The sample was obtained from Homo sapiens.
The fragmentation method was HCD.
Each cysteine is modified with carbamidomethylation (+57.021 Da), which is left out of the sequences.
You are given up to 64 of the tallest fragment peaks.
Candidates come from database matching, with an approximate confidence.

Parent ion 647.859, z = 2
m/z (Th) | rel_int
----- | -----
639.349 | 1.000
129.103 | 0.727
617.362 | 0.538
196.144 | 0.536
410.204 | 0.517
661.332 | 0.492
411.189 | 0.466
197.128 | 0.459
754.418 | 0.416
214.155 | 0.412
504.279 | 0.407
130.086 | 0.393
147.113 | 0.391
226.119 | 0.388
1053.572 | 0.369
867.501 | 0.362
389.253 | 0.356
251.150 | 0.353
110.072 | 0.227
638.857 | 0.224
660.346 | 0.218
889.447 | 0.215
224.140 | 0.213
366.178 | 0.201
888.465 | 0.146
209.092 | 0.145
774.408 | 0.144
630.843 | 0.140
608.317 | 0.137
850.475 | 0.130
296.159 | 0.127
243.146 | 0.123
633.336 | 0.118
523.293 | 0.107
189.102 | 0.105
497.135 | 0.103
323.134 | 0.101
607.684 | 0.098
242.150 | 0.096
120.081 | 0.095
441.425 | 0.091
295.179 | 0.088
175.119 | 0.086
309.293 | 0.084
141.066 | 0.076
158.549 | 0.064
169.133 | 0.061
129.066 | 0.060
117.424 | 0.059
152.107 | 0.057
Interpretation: QLADLHLDNKK, near certain
Mods: none | Intensity explained: 76% | Bonds covered: 7 of 10 | Protein match: Ketosamine-3-kinase (FN3KRP, Q9HA64) | Location: 106-116 | Species: Homo sapiens | Observed mass: 1293.703 Da | Order not shown by the fragments: Q1-L2, A3-D4, N9-K10
Interpreted peaks:
147.113  y1 +K
389.253  y3 +NK
504.279  y4 +D
617.362  y5 +L
754.418  y6 +H
867.501  y7 +L
1053.572  y9 +AD
242.150  b2 +QL
129.103  y1-H2O
130.086  y1-NH3
850.475  y7-NH3
224.140  b2-H2O
295.179  b3-H2O
296.159  b3-NH3
410.204  b4-H2O
411.189  b4-NH3
523.293  b5-H2O
660.346  b6-H2O
661.332  b6-NH3
774.408  b7-NH3
888.465  b8-H2O
889.447  b8-NH3
214.155  a2
638.857  precursor-H2O²⁺
639.349  precursor-NH3²⁺
243.146  internal-NK
251.150  internal-LH
366.178  internal-DLH
110.072  H immonium